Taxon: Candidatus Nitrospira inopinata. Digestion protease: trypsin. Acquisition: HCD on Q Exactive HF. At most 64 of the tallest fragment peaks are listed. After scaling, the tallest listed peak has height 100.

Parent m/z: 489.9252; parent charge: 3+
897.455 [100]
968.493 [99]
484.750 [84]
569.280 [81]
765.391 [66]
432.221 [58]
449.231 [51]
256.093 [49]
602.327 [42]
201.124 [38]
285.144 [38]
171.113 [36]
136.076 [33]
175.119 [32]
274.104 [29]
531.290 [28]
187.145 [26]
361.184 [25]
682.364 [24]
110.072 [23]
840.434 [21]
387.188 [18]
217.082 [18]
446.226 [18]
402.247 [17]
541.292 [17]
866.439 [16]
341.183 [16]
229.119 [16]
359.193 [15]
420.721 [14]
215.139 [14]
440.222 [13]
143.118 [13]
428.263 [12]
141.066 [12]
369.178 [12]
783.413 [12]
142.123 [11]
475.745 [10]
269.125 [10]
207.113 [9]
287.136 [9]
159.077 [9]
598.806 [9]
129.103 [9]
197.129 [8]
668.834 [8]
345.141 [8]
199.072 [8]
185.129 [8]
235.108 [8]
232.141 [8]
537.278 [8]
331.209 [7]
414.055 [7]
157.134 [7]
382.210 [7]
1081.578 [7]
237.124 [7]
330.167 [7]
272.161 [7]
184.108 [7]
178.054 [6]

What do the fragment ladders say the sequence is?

A precursor at m/z 489.9252 with charge 3+ means a neutral mass of 1466.754 Da.

The y series is read from the C-terminus and starts from water plus a proton (19.018):
y1 175.119: +156.101 = R
y? 361.184: +186.065 = a gap consistent with W, or A + D, or E + G
y? 432.221: +71.037 = A
y? 569.280: +137.059 = H
y? 682.364: +113.084 = L/I
y? 783.413: +101.049 = T
y? 840.434: +57.021 = G
y? 897.455: +57.021 = G
y? 968.493: +71.038 = A
y? 1081.578: +113.085 = L/I
Interval from the last y ion to the full peptide (MH+): 386.18 = a gap of unknown composition

Start at 1.007 (a proton) and follow the b series from the N-terminus:
b2 171.113: +170.106 = a gap consistent with A + V, or G + L/I
b3 272.161: +101.048 = T
b4 387.188: +115.027 = D

Combined: <170.106>TDLAGGTLHA<186.065>R. These steps give only the mass of each gap. I and L are not distinguished.

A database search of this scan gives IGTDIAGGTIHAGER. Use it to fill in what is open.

IG weighs 170.106, for the gap of 170.106.
GE weighs 186.064, for the gap of 186.065.
Total: 1466.748 Da calculated, 1466.754 Da from the precursor.

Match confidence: near certain
Assignments:
110.072	immonium H
141.066	int(GT-H2O)
143.118	a2
157.134	int(IA-CO)
159.077	int(GT)
171.113	b2
175.119	y1
185.129	int(IA)
187.145	int(TI-CO)
197.129	int(TI-H2O)
199.072	int(TD-H2O)
201.124	int(DI-CO)
215.139	int(TI)
217.082	int(TD)
229.119	int(DI)
256.093	int(GTD-H2O)
272.161	b3
274.104	int(GTD)
285.144	y5 2+
287.136	y2-NH3
330.167	int(TDI)
359.193	a4
361.184	y3
369.178	b4-H2O
387.188	b4
420.721	y8 2+
432.221	y4
440.222	y9-H2O 2+
449.231	y9 2+
475.745	y10-H2O 2+
484.750	y10 2+
541.292	y11 2+
569.280	y5
598.806	y12 2+
668.834	y14-H2O 2+
682.364	y6
783.413	y7
840.434	y8
897.455	y9
968.493	y10
1081.578	y11